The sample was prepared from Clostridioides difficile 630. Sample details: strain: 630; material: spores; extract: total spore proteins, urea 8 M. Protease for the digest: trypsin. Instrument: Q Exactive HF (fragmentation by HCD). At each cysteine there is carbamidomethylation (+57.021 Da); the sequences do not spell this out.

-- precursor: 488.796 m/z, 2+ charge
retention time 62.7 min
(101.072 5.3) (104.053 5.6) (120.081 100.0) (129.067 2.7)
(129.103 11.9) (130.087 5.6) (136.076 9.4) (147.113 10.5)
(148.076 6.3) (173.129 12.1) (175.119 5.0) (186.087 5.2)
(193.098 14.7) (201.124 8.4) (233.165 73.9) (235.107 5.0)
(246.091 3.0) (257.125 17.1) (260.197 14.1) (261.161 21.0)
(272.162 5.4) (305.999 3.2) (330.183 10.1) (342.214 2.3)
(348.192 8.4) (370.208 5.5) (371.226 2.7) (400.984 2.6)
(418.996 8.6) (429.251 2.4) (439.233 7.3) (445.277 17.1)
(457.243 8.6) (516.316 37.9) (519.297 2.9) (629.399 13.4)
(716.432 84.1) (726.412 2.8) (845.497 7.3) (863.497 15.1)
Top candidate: LFSIAGQIK [confident, 99%]
Molecular formula: C46H77N11O12
Cleavages seen: 7 of 8
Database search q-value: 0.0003
Taxon: Clostridioides difficile
Marked peaks:
ion	m/z
imm. Q	101.072
imm. F	120.081
int. AG	129.067
y(1)-H2O+	129.103
y(1)-NH3+	130.087
y(1)+	147.113
int. SI-CO	173.129
int. GQ	186.087
int. SI	201.124
a(2)+	233.165
int. FS	235.107
int. AGQ	257.125
y(2)+	260.197
b(2)+	261.161
int. SIA	272.162
b(3)-H2O+	330.183
b(3)+	348.192
int. IAGQ	370.208
y(3)-NH3+	371.226
y(4)+	445.277
y(5)+	516.316
y(6)+	629.399
y(7)+	716.432
y(8)-H2O+	845.497
y(8)+	863.497